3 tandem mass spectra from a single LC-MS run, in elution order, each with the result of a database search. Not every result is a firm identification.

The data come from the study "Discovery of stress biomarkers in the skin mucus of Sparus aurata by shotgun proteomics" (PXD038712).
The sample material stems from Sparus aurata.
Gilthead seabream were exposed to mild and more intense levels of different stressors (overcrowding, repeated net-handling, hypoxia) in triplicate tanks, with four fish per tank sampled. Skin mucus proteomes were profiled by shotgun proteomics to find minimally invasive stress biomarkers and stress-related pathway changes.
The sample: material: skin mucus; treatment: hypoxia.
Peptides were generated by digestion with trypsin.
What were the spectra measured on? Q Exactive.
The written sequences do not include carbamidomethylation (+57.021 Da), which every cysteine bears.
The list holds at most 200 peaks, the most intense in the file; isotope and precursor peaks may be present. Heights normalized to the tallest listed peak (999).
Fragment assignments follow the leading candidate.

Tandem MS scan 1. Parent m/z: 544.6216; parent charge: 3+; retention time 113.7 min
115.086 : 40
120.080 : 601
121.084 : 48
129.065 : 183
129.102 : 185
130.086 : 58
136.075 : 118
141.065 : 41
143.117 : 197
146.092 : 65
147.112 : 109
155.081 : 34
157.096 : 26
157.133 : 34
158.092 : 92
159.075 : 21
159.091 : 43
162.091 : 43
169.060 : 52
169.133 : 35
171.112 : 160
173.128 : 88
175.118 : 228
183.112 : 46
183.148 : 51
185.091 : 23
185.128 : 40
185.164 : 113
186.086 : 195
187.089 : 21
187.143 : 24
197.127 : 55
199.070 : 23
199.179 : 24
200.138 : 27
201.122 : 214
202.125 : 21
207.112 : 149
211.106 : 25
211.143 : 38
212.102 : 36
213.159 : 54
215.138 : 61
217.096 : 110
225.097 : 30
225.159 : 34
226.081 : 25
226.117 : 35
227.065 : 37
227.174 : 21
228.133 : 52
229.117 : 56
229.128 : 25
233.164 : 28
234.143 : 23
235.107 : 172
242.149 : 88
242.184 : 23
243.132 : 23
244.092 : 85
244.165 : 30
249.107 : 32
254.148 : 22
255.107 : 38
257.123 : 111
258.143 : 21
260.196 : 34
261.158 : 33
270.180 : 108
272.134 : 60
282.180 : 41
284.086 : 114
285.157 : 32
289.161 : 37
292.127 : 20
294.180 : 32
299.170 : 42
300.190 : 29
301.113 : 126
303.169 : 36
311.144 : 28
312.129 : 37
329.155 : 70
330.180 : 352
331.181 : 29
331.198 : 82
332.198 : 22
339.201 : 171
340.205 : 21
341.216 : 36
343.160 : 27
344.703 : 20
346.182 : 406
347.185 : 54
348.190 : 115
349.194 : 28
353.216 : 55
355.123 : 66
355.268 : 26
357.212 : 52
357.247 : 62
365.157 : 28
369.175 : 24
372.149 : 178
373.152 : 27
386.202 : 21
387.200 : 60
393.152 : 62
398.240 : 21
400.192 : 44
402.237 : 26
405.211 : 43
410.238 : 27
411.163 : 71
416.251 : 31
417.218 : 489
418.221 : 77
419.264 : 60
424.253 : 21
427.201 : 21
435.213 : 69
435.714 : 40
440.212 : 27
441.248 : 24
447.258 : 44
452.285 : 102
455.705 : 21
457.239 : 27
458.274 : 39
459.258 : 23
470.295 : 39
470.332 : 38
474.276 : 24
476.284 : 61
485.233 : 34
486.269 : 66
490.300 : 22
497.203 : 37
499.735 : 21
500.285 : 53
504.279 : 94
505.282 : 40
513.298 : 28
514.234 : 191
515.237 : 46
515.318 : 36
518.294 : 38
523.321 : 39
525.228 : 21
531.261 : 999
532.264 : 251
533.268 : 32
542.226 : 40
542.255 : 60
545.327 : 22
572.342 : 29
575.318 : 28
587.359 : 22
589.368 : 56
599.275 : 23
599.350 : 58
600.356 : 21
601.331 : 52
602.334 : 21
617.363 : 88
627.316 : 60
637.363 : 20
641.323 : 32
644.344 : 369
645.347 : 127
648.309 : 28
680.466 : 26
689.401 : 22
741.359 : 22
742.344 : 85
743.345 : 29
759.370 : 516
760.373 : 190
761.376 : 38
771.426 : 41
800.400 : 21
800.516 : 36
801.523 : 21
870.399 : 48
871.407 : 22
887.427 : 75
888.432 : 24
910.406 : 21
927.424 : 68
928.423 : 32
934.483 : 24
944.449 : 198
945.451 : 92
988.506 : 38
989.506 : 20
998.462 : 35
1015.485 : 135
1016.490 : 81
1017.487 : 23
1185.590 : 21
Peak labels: none
Putative IDs: not identified
Measured neutral mass: 1630.843 Da

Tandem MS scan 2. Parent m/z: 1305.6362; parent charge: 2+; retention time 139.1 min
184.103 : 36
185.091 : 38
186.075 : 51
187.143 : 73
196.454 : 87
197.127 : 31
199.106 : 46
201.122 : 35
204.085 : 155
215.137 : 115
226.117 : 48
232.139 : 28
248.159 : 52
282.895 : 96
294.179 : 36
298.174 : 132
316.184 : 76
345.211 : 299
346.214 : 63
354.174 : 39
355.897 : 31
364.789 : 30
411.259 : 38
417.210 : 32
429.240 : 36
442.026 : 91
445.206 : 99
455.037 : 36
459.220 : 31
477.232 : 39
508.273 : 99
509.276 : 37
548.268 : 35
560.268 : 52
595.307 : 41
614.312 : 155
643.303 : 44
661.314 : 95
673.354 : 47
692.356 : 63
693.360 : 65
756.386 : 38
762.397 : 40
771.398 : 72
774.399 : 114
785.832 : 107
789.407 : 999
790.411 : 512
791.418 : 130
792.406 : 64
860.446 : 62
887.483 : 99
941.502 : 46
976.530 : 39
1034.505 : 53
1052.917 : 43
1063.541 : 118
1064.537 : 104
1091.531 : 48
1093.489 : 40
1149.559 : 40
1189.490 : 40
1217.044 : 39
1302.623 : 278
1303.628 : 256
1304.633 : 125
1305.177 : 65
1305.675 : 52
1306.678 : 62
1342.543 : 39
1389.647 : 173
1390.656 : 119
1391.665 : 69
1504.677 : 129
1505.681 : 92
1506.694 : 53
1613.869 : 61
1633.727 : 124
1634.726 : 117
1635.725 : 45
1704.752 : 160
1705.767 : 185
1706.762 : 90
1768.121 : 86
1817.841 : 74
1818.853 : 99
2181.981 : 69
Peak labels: none
Putative IDs: no reliable match
Measured neutral mass: 2609.258 Da

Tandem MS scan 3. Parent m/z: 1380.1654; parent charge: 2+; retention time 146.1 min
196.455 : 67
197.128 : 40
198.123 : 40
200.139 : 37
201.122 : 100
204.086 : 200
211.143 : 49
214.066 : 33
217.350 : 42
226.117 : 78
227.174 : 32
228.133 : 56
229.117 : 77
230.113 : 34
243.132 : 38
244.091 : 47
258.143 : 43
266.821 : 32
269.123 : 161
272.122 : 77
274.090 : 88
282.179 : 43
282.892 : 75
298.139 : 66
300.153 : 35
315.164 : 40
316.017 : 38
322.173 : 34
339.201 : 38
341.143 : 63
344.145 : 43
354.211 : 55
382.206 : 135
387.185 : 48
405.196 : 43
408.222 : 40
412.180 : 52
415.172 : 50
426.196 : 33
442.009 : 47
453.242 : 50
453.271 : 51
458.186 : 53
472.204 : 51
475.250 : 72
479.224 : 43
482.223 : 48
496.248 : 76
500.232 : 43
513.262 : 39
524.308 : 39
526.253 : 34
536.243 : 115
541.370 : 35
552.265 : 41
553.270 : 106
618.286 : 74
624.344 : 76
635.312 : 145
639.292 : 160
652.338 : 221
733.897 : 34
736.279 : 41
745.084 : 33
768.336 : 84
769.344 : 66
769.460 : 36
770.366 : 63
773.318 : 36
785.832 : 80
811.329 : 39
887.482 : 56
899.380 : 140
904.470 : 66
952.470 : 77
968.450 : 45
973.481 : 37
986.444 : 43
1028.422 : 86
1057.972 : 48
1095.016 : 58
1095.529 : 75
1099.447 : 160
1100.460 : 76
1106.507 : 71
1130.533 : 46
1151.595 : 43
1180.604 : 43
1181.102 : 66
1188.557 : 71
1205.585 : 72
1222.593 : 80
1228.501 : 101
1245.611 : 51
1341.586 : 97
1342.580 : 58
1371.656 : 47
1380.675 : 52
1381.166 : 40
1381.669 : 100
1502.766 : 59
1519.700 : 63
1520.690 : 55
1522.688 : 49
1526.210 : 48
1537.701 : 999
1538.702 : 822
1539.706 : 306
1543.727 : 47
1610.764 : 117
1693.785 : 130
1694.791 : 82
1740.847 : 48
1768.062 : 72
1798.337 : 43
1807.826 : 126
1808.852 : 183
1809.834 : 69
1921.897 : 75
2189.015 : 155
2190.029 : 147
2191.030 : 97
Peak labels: none
Putative IDs: no reliable match
Measured neutral mass: 2758.316 Da